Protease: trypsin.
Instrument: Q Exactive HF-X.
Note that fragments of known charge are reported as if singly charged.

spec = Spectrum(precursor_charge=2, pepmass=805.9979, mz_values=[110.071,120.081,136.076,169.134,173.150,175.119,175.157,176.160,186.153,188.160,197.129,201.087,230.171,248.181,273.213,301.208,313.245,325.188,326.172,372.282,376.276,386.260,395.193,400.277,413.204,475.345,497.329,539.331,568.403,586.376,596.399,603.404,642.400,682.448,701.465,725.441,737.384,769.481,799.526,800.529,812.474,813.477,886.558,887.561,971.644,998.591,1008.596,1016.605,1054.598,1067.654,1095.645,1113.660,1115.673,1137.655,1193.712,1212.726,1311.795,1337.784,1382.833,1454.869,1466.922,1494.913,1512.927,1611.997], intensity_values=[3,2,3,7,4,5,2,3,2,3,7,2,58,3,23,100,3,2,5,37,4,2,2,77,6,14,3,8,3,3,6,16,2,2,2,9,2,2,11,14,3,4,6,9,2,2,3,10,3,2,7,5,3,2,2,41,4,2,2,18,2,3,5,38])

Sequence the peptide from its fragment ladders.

The uncharged mass of the precursor at m/z 805.9979 (2+) is 1609.981 Da.

For the y series, read from the C-terminus and start from water plus a proton (19.018):
y2 475.345: +456.327 = tentatively K(+229.16) + V, order unknown
y3 603.404: +128.059 = Q
y5 799.526: +196.122 = tentatively P + V, order unknown
y6 886.558: +87.032 = S
Subtract the last y ion from the whole peptide (MH+): 724.43 = an unread stretch

b ions: N-terminus first, starting mass one proton (1.007):
b1 301.208: +300.201 = A with the terminal +229.16
b2 400.277: +99.069 = V
b3 497.329: +97.052 = P
b4 596.399: +99.070 = V
b5 725.441: +129.042 = E
b6 812.474: +87.033 = S
b8 1008.596: +196.122 = tentatively P + V, order unknown
Gap from the last b ion to MH+ - H2O: 584.38 = an unread stretch

From these steps alone: [+229.1629]-AVPVES<gap 196.122>Q<gap 456.327>.

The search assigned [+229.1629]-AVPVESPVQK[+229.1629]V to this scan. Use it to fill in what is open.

- PV: calculated 196.121, observed 196.122
- K[+229.1629]V: calculated 456.326, observed 456.327
Whole peptide: calculated 1609.981 Da, measured 1609.981.

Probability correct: 0.99
Matched peaks: 475.345 = y2, 603.404 = y3, 799.526 = y5, 886.558 = y6, 301.208 = b1, 400.277 = b2, 497.329 = b3, 596.399 = b4, 725.441 = b5, 812.474 = b6, 1008.596 = b8, 586.376 = y3-NH3, 1193.712 = y9-H2O, 273.213 = a1, 372.282 = a2, 568.403 = a4, 169.134 = int. VP-CO, 197.129 = int. VP, 325.188 = int. PVQ, 326.172 = int. PVE, 413.204 = int. PVES, 682.448 = int. PVQK[+229.1629], 230.171 = cleaved tag